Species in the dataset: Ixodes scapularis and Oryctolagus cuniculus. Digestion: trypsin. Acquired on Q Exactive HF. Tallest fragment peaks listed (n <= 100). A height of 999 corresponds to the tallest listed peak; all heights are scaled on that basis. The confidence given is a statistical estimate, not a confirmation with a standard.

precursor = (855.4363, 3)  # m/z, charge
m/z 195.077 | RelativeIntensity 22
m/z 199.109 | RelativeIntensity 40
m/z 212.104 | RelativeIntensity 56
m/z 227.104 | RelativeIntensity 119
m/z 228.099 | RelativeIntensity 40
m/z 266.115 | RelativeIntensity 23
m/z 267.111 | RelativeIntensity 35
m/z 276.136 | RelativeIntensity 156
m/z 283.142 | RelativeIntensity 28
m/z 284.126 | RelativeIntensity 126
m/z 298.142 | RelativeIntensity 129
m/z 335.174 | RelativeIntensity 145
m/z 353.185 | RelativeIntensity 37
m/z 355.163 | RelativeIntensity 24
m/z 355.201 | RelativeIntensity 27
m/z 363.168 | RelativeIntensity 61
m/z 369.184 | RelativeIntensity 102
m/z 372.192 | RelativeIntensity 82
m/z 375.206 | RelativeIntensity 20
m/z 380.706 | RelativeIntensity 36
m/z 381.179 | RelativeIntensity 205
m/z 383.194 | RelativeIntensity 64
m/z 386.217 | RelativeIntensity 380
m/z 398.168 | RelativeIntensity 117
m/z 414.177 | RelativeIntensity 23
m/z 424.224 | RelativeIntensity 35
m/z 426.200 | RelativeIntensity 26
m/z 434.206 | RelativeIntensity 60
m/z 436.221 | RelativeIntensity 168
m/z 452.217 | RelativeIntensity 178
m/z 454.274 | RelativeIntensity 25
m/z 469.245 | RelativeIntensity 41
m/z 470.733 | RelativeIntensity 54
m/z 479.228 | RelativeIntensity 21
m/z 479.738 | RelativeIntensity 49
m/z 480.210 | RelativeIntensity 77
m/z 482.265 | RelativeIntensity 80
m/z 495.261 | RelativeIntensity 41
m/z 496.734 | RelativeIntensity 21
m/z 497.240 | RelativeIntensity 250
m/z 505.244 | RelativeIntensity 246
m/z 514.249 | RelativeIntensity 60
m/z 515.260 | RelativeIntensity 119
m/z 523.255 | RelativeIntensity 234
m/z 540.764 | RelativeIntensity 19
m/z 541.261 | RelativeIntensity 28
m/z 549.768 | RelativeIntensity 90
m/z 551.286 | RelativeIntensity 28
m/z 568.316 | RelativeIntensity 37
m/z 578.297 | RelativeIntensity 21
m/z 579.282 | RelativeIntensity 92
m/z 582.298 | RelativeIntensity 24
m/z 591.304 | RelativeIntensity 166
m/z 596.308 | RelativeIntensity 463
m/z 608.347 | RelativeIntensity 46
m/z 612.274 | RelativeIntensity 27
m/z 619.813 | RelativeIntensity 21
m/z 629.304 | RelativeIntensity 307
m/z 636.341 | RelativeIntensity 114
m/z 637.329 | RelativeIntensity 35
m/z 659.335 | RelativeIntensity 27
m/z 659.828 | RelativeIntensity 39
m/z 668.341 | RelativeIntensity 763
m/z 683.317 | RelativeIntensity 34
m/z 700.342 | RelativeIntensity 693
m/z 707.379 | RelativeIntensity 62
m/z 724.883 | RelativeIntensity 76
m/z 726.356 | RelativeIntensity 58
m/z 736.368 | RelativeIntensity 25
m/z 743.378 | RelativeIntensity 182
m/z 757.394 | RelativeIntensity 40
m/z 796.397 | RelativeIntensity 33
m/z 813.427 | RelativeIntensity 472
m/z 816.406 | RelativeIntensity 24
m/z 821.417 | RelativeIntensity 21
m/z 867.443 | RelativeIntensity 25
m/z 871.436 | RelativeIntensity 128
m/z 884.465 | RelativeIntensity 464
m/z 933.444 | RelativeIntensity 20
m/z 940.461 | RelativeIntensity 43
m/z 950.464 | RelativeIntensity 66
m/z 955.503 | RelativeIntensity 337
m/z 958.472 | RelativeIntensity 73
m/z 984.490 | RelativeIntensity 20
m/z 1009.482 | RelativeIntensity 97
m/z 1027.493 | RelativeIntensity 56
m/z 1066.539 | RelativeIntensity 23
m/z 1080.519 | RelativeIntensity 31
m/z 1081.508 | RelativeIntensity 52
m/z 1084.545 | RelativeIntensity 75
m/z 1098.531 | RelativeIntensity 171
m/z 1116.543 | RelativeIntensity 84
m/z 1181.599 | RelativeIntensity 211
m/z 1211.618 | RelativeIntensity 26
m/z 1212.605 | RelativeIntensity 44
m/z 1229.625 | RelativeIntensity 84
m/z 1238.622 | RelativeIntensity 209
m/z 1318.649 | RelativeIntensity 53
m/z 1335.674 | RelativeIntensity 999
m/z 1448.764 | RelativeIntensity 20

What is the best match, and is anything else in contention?
NPADVVFQSSALPGPEAAIANEPNR (confidence 99%)

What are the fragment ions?
m/z 195.077: b2-NH3
m/z 199.109: int(PE-CO)
m/z 212.104: b2
m/z 227.104: int(PE)
m/z 266.115: b3-NH3
m/z 276.136: int(FQ)
m/z 283.142: b3
m/z 284.126: int(PAD)
m/z 298.142: int(PEA)
m/z 355.163: int(GPEA)
m/z 363.168: int(FQS)
m/z 375.206: int(VFQ)
m/z 381.179: int(PGPE)
m/z 383.194: int(PADV)
m/z 386.217: y3
m/z 398.168: b4
m/z 452.217: int(PGPEA)
m/z 469.245: y9-H2O 2+
m/z 479.228: b5-H2O
m/z 480.210: b5-NH3
m/z 482.265: int(PADVV)
m/z 497.240: b5
m/z 515.260: y4
m/z 523.255: int(PGPEAA)
m/z 568.316: a6
m/z 578.297: b6-H2O
m/z 579.282: b6-NH3
m/z 582.298: y11-H2O 2+
m/z 591.304: y11 2+
m/z 596.308: b6
m/z 612.274: y5-NH3
m/z 619.813: y12 2+
m/z 629.304: y5
m/z 659.335: y13-H2O 2+
m/z 659.828: y13-NH3 2+
m/z 668.341: y13 2+
m/z 683.317: y6-NH3
m/z 700.342: y6
m/z 724.883: y14 2+
m/z 726.356: b7-NH3
m/z 743.378: b7
m/z 796.397: y7-NH3
m/z 813.427: y7
m/z 867.443: y8-NH3
m/z 871.436: b8
m/z 884.465: y8
m/z 940.461: b9-H2O
m/z 955.503: y9
m/z 958.472: b9
m/z 1027.493: b10-H2O
m/z 1066.539: y10-H2O
m/z 1084.545: y10
m/z 1098.531: b11-H2O
m/z 1116.543: b11
m/z 1181.599: y11
m/z 1211.618: b12-H2O
m/z 1212.605: b12-NH3
m/z 1229.625: b12
m/z 1238.622: y12
m/z 1318.649: y13-NH3
m/z 1335.674: y13
m/z 1448.764: y14